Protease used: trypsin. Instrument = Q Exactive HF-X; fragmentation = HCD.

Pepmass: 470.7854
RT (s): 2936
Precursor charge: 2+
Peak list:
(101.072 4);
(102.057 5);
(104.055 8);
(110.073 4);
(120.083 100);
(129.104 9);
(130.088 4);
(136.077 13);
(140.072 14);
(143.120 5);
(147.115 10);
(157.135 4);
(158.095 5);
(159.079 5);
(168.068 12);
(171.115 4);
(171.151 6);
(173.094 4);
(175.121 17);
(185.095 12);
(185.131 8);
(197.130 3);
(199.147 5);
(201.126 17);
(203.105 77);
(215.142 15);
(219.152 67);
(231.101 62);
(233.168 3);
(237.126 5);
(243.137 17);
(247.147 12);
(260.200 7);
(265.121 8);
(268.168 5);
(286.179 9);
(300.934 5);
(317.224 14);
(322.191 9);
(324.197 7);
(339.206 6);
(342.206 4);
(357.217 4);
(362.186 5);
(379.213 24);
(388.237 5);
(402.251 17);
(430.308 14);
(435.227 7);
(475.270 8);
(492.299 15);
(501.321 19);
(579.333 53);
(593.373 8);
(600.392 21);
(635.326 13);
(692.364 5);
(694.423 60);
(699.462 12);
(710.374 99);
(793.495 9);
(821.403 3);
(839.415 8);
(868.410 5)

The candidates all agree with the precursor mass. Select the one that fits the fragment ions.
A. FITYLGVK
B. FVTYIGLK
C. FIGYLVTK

B. Looking at matched b and y ions, we get 2 for A, 8 for B and 2 for C.

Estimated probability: 99%
Peak labels: imm(F) (120.08), y1-H2O (129.10), y1-NH3 (130.09), imm(Y) (136.08), y1 (147.12), a2 (219.15), b2 (247.15), y2 (260.20), y3 (317.22), y6-NH3 2+ (339.21), y4 (430.31), int(TYIG) (435.23), y5 (593.37), y6 (694.42), y7 (793.50)